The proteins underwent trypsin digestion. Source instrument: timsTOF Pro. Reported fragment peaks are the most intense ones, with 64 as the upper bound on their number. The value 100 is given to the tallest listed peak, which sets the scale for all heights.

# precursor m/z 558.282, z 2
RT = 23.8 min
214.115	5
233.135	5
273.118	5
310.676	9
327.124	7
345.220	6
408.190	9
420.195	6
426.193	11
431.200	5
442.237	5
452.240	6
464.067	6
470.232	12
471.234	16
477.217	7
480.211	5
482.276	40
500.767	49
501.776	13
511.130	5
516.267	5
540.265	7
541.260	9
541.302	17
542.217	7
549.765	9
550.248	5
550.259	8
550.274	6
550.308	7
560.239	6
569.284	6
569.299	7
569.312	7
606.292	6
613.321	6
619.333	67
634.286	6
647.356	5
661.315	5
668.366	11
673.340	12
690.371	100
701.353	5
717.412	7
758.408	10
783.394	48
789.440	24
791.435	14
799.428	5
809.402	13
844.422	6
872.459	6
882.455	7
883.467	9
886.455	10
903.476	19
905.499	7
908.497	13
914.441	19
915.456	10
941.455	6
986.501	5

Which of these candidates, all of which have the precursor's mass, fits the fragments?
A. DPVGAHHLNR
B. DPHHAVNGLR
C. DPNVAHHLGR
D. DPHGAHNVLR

It is C, DPNVAHHLGR. Matched b and y ions by option: 4 for A, 5 for B, 12 for C and 4 for D.

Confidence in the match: very strong, 99%
Interpreted peaks:
y3 345.22
y4 482.28
y5 619.33
y6 690.37
y7 789.44
y8 903.48
y8++ 452.24
y9++ 500.77
b3 327.12
b4 426.19
b6 634.29
b9 941.46
b9++ 471.23
y6-NH3 673.34
y8-NH3 886.46
b4-H2O 408.19
b5-NH3 480.21
a6 606.29
parent-NH3++ 549.77
int NV 214.12